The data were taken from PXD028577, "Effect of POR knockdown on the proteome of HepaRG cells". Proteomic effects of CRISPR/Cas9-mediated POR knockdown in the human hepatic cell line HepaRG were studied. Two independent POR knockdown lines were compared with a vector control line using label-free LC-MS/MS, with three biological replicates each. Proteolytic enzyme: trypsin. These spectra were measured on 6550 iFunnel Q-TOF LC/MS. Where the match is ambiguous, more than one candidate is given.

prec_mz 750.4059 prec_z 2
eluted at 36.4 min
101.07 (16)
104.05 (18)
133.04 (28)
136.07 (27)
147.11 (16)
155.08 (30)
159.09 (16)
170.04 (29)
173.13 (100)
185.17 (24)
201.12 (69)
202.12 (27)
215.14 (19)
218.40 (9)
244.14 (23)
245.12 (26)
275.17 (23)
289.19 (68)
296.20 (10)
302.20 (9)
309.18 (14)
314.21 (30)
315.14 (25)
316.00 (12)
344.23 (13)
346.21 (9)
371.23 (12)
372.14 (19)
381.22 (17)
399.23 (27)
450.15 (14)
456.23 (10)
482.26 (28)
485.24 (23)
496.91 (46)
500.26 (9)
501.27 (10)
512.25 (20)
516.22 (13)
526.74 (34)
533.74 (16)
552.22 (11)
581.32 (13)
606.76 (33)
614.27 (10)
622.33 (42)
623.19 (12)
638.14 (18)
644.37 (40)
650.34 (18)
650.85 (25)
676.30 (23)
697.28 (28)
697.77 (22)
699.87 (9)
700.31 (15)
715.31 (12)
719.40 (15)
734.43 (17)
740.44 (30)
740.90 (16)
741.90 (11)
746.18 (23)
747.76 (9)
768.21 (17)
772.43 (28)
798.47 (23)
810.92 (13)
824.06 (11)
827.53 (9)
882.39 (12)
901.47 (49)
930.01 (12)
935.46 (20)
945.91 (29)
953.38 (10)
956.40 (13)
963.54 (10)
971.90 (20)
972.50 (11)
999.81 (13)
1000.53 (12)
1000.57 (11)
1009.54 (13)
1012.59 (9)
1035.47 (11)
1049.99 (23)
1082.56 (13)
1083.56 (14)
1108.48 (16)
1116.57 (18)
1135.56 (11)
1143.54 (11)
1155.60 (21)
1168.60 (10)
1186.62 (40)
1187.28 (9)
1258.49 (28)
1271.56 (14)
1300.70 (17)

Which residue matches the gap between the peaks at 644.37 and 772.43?
The separation is 128.06, consistent with glutamine (Q) at residue mass 128.06.

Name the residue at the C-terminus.
Lysine [K].

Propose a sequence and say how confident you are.
SLLGEVEQNLQAAK, very strong, 99%

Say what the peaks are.
immonium Q 101.07, y1 147.11, a2 173.13, b2 201.12, y3 289.19, b3-H2O 296.20, b3 314.21, b4 371.23, y4-H2O 399.23, b5-H2O 482.26, b5 500.26, b6-H2O 581.32, y6 644.37, y12²⁺ 650.34, y12²⁺ isotope 650.85, parent-NH3²⁺ 741.90, y7 772.43, y8 901.47, y9 1000.53, b10 1083.56, y11-H2O 1168.60, y11 1186.62